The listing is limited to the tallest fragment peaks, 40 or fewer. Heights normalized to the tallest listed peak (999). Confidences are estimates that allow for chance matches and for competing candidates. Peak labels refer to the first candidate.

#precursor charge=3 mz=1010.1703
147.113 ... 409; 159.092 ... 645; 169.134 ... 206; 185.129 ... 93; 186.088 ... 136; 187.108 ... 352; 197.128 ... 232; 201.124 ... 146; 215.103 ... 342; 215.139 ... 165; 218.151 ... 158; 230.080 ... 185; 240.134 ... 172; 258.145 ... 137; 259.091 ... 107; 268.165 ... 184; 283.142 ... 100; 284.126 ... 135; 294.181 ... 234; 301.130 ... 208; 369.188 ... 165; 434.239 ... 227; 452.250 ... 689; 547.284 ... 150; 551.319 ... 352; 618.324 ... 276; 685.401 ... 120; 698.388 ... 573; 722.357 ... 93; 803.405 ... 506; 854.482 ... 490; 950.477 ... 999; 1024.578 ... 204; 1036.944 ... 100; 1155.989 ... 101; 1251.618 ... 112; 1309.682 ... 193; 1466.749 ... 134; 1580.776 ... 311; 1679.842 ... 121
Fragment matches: 950.48: b8, 159.09: Imm-W, 803.41: b7, 147.11: y1, 1580.78: y13, 369.19: b3, 218.15: y2, 201.12: y2-NH3, 1679.84: y14
Candidate: RPDYISAFWNVVNWDEVARLYSEAK (prob. 90%)
Precursor error: +0.4 ppm
Share of listed intensity explained: 34%
Cleavages seen: 7 of 24
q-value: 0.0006
Neutral mass: 3027.489 Da
Order not shown by the fragments: R1-D3, Y4-A7, W9-V11, N13-E23

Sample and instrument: Sample details: organism: Bacillus sp. Proteolytic enzyme: trypsin.